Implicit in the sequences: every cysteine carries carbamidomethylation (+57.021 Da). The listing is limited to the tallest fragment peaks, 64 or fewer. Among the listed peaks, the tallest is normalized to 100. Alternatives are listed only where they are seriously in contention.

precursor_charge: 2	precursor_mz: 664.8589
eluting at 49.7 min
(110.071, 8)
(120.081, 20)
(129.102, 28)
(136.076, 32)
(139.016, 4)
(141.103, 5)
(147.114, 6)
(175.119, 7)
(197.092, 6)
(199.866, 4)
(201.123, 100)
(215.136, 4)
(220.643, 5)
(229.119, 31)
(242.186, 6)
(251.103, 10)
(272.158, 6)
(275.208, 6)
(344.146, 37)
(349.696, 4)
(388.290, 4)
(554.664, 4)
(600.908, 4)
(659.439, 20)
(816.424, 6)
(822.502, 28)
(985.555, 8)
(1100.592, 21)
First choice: DLDYYGTLLKK, probability 99%
Mods: none | Share of listed intensity explained: 80% | Taxon: Homo sapiens | Observed mass: 1327.703 Da | Residues the ladder does not order: D1-L2, G6-L8
Annotation:
  147.114 y1
  275.208 y2
  388.290 y3
  659.439 y6
  822.502 y7
  985.555 y8
  1100.592 y9
  229.119 b2
  344.146 b3
  129.102 y1-H2O
  201.123 a2
  215.136 int(TL)
  242.186 int(LK)
  272.158 int(GTL)
  136.076 immonium Y

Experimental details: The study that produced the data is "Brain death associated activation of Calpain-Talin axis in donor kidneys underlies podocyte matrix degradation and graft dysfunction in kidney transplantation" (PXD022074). Species of origin: Homo sapiens. Experimental condition: run type: fraction series; material: kidney cortex biopsy, pooled; fraction: gel slice 07. Protease for the digest: trypsin. Instrument for these spectra: Q Exactive HF.